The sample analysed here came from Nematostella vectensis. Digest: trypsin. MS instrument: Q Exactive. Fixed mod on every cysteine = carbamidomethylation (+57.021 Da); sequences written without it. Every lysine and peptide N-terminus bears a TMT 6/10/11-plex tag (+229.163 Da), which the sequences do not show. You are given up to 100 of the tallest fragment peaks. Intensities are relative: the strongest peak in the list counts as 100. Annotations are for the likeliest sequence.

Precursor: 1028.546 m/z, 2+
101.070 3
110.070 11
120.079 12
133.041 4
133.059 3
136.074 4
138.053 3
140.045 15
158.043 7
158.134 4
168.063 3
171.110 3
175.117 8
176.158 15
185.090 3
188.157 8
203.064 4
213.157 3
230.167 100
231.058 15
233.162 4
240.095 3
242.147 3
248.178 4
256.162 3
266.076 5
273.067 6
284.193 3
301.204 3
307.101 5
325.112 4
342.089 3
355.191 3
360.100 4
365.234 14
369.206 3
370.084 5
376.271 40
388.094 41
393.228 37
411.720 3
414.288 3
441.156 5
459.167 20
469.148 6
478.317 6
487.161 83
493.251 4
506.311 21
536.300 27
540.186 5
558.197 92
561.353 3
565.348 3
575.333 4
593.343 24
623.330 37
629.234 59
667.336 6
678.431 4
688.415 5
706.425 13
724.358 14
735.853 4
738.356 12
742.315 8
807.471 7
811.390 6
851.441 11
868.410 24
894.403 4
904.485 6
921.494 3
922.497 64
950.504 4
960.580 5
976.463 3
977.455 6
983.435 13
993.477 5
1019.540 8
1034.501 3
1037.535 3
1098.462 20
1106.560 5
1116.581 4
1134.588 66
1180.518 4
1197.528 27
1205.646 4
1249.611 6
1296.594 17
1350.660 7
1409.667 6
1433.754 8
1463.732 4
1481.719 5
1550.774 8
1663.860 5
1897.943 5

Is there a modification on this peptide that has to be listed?
No, there is none to report.

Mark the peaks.
376.27,y1
536.30,y2
623.33,y3
738.36,y4
851.44,y5
950.50,y6
1037.54,y7
1134.59,y8
1249.61,y9
1350.66,y10
1463.73,y11
1550.77,y12
1663.86,y13
393.23,b1
506.31,b2
593.34,b3
706.43,b4
807.47,b5
922.50,b6
1205.65,b9
1433.75,b11
1116.58,y8-H2O
575.33,b3-H2O
688.42,b4-H2O
904.49,b6-H2O
365.23,a1
478.32,a2
565.35,a3
678.43,a4
1019.54,p-H2O^2+
133.04,Imm-C(cam)
136.07,Imm-Y
230.17,cleaved tag

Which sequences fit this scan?
YLSLTDPSVLDSCK
Match probability: 99%
Not ruled out: none close

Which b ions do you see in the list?
b1, b2, b3, b4, b5, b6, b9 and b11.

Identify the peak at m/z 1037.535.
The identity of the m/z 1037.535 peak is y7: the last 7 residues (SVLDSCK), charge 1+.